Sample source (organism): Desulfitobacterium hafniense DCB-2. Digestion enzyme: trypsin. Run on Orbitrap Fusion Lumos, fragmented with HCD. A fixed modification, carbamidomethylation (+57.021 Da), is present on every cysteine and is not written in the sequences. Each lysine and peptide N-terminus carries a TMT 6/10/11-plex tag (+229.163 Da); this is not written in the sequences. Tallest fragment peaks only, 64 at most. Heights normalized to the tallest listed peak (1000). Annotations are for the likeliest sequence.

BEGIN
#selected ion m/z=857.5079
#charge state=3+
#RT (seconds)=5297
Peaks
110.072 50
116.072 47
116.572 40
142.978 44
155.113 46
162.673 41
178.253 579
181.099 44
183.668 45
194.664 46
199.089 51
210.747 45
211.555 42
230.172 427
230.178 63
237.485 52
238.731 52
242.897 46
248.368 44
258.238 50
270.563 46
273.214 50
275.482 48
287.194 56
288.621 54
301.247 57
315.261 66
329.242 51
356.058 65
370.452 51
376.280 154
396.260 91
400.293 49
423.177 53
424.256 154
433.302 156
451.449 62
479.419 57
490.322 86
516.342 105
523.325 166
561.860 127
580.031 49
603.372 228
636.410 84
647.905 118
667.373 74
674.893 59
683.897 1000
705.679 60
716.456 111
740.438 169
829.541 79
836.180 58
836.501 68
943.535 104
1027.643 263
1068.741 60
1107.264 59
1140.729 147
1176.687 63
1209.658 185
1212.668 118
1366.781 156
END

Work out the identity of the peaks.
y1 = 376.280 | y2 = 433.302 | y4 = 667.373 | b1 = 287.194 | b2 = 424.256 | b3 = 523.325 | b4 = 636.410 | b6^2+ = 561.860 | b8 = 1366.781 | b8^2+ = 683.897 | b9^2+ = 740.438 | y3-CH4SO = 516.342 | y4-CH4SO = 603.372 | y5-CH4SO = 716.456 | y6-CH4SO = 829.541 | y8-CH4SO = 1027.643 | y9-CH4SO = 1140.729 | b8-H2O^2+ = 674.893 | a2 = 396.260 | parent-CH4SO^3+ = 836.180 | imm(H) = 110.072 | cleaved tag = 230.172

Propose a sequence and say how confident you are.
GHVIKEEDIPTLLSM(+15.99)GK (99%)

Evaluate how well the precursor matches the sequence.
A theoretical m/z of 857.4992 puts the error at +10.1 ppm.